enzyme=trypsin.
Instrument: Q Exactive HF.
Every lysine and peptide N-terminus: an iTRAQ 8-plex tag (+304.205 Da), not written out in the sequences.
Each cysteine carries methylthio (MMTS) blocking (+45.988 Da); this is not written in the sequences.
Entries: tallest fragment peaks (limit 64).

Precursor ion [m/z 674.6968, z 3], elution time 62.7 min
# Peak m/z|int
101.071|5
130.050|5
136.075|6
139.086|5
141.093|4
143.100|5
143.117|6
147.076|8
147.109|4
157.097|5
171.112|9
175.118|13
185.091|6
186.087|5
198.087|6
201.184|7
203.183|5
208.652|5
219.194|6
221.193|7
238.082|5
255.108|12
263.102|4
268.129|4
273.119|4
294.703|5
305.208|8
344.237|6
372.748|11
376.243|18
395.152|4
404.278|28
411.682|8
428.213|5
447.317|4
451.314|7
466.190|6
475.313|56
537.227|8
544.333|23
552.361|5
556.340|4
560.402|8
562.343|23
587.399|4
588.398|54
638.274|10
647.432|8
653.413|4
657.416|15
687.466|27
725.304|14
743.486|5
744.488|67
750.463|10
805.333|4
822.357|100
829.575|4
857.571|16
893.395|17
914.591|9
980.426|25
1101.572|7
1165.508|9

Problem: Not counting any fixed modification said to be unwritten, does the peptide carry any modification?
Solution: None to report.

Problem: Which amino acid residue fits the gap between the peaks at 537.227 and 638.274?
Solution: A gap of 101.047 fits threonine (T), residue mass 101.048.

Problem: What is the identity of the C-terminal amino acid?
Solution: R, that is, arginine.

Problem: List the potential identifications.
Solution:
1) VALVGLGQSAPSTAAACR (0.99)

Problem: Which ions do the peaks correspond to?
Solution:
101.07 immonium Q
143.12 internal GL-CO
157.10 internal VG
171.11 internal GL
175.12 y1
185.09 internal PS
186.09 internal GQ
255.11 internal GQS-H2O
273.12 internal GQS
395.15 y3
404.28 b1
411.68 y8 2+
428.21 internal PSTAA
447.32 a2
466.19 y4
475.31 b2
537.23 y5
560.40 a3
588.40 b3
638.27 y6
687.47 b4
725.30 y7
744.49 b5
805.33 y8-NH3
822.36 y8
829.58 a6
857.57 b6
893.40 y9
914.59 b7
980.43 y10
1165.51 y12

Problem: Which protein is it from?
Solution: Cytosol aminopeptidase domain-containing protein (LOC123128761, A0A3B6NVL0), residues 198 to 215; the same sequence is also encoded elsewhere (other genes: 1).

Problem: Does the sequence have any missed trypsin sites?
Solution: None.

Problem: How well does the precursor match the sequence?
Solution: That is an error of -0.9 ppm, since the calculated m/z is 674.6974.